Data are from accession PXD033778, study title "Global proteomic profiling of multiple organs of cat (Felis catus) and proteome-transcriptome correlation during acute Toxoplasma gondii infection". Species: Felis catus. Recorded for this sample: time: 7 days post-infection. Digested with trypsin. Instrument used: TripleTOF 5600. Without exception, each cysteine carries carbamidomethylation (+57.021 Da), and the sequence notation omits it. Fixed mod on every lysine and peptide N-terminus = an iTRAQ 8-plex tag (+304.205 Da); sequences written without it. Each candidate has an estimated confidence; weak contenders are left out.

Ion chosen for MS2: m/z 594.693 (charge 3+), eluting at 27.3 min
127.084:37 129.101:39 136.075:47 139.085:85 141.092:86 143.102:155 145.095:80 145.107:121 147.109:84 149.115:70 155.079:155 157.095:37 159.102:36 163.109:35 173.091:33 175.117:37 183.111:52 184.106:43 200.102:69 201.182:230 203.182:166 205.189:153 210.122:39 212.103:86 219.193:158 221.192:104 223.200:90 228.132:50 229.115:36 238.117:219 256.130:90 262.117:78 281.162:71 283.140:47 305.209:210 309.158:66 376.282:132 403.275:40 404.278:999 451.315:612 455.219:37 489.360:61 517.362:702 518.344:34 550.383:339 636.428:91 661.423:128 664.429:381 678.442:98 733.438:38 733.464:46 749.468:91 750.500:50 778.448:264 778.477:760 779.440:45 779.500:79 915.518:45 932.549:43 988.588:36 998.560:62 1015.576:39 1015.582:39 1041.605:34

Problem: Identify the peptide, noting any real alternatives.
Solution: VLFNPGTAQVK (confidence 0.99)

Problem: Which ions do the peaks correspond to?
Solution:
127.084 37 internal PG-CO
129.101 39 none
136.075 47 none
139.085 85 none
141.092 86 none
143.102 155 none
145.095 80 internal TA-CO
145.107 121 none
147.109 84 none
149.115 70 none
155.079 155 internal PG
157.095 37 none
159.102 36 none
163.109 35 none
173.091 33 internal TA
175.117 37 none
183.111 52 none
184.106 43 internal NP-CO
200.102 69 internal AQ
201.182 230 none
203.182 166 none
205.189 153 none
210.122 39 none
212.103 86 internal NP
219.193 158 none
221.192 104 none
223.200 90 none
228.132 50 internal QV
229.115 36 none
238.117 219 internal PGT-H2O
256.130 90 internal PGT
262.117 78 internal FN
281.162 71 none
283.140 47 none
305.209 210 cleaved tag
309.158 66 none
376.282 132 a1+
403.275 40 none
404.278 999 b1+
451.315 612 y1+
455.219 37 internal PGTAQ
489.360 61 none
517.362 702 b2+
518.344 34 none
550.383 339 y2+
636.428 91 a3+
661.423 128 none
664.429 381 b3+
678.442 98 y3+
733.438 38 none
733.464 46 none
749.468 91 none
750.500 50 none
778.448 264 none
778.477 760 b4+
779.440 45 none
779.500 79 none
915.518 45 b6-NH3+
932.549 43 b6+
988.588 36 none
998.560 62 none
1015.576 39 none
1015.582 39 b7-H2O+
1041.605 34 none

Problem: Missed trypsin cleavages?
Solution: Zero missed sites.